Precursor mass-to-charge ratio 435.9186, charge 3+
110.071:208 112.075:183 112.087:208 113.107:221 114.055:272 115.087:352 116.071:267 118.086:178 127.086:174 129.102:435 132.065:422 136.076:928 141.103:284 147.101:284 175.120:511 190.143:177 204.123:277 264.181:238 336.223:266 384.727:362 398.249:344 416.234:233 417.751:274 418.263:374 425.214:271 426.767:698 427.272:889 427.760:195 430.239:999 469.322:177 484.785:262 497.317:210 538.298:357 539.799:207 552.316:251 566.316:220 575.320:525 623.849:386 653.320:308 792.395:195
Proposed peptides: {"RALGVRDLSYR": 0.99}
Modifications: none
Calculated monoisotopic mass: 1304.7313 Da
Share of listed intensity explained: 45%
Taxon: Homo sapiens
Neutral mass: 1304.734 Da
Order not fixed by the main ion series: L3-G4
Matched peaks:
immonium R-17	112.087
immonium Y	136.076
y1	175.120
b7^2	384.727
b4	398.249
y3	425.214
precursor-17^3	430.239
a5	469.322
b9^2	484.785
b5	497.317
y4	538.298
y9^2	539.799
b10^2	566.316
y10^2	575.320
y5	653.320
y6-17	792.395

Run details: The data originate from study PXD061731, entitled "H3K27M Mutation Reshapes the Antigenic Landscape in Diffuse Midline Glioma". Sample organism: Homo sapiens. Enzyme field: none; sample not digested. Fragmentation was carried out by HCD, with Orbitrap Exploris 480 as the instrument.